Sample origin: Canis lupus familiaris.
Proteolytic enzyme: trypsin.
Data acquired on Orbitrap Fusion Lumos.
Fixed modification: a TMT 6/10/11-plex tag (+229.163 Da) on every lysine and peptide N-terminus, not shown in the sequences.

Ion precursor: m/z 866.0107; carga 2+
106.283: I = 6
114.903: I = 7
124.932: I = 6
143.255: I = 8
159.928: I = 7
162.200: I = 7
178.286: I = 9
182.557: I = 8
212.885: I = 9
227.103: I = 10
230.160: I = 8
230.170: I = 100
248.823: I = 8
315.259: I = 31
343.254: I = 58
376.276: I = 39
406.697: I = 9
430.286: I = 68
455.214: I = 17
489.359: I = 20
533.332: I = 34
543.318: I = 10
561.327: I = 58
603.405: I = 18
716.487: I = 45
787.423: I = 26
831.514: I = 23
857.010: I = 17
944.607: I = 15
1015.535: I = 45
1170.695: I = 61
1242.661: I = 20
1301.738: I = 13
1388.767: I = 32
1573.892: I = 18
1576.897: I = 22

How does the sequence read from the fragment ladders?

Precursor m/z = 866.0107, charge = 2+, neutral mass = 1730.007 Da.

For the y series, read from the C-terminus and start from water plus a proton (19.018):
y1 376.276: +357.258 = K(+229.16)
y2 489.359: +113.083 = L/I
y3 603.405: +114.046 = N
y4 716.487: +113.082 = L/I
y5 831.514: +115.027 = D
y6 944.607: +113.093 = L/I
y8 1170.695: +226.088 = a gap (could be E + P, in either order)
y9 1301.738: +131.043 = M
y10 1388.767: +87.029 = S
From the end of the y ladder to the whole peptide (MH+): 342.25 = L/I with the terminal +229.16

The b ions, taken from the N-terminus, build up from a proton (1.007):
b1 343.254: +342.247 = L/I with the terminal +229.16
b2 430.286: +87.032 = S
b3 561.327: +131.041 = M
b5 787.423: +226.096 = a gap (could be E + P, in either order)
b7 1015.535: +228.112 = a gap (could be D + L/I, or E + V, or M + P, in either order)
b9 1242.661: +227.126 = a gap (could be A + R, or L/I + N, or Q + V, in either order)
Taking water and the last b ion from MH+ leaves 470.34 = a gap (could be K(+229.16) + L/I, in either order)

What the steps support is LSM(226.096 Da)LDLNLK; they leave the rest open. Read L as L or I.

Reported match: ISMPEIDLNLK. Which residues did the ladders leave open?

Gap 226.096 -> PE (226.095)
Total: 1730.005 Da calculated, 1730.007 Da from the precursor.

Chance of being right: 0.99
Peaks accounted for:
- int PE, 227.103
- tag ion, 230.170
- a1, 315.259
- b1, 343.254
- y1, 376.276
- b2, 430.286
- int PEID, 455.214
- y2, 489.359
- a3, 533.332
- b3-H2O, 543.318
- b3, 561.327
- y3, 603.405
- y4, 716.487
- b5, 787.423
- y5, 831.514
- p-H2O 2+, 857.010
- y6, 944.607
- b7, 1015.535
- y8, 1170.695
- b9, 1242.661
- y9, 1301.738
- y10, 1388.767